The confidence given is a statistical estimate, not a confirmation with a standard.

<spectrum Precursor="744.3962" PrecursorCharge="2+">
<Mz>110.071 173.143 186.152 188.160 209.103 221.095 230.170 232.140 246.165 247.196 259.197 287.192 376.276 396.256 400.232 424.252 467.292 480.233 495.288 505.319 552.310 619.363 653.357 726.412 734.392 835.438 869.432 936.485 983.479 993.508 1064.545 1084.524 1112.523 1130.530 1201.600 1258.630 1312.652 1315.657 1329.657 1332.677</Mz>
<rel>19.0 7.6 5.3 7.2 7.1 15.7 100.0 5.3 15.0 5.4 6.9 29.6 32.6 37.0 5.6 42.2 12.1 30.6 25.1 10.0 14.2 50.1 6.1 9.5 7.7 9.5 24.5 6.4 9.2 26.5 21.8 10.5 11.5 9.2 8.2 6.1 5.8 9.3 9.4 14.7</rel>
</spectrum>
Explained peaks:
110.071: imm(H)
209.103: internal HA
230.170: intact tag
259.197: a1
287.192: b1
376.276: y1
396.256: a2
424.252: b2
467.292: a3
495.288: b3
505.319: y2
552.310: b4
619.363: y3
653.357: b5
734.392: y4
835.438: y5
869.432: b7
936.485: y6
983.479: b8
993.508: y7
1064.545: y8
1084.524: a9
1112.523: b9
1201.600: y9
Candidate peptides:
1. [TMT6plex]-GHAGTTDNEK[TMT6plex] (99%)
Chemical formula: C56[13C]8H104N16[15N]2O22
Error: -0.2 ppm
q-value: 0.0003
Protein match: Myosin light chain kinase, smooth muscle (MYLK, Q15746)
Protein positions: 1080-1089
Taxon: Homo sapiens
Precursor neutral mass: 1486.778 Da

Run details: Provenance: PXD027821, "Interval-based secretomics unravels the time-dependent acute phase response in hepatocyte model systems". Source organism: Homo sapiens. Conditions of this sample: material: secretome (cell culture supernatant). Proteins were cut into peptides with trypsin. Recorded on Q Exactive.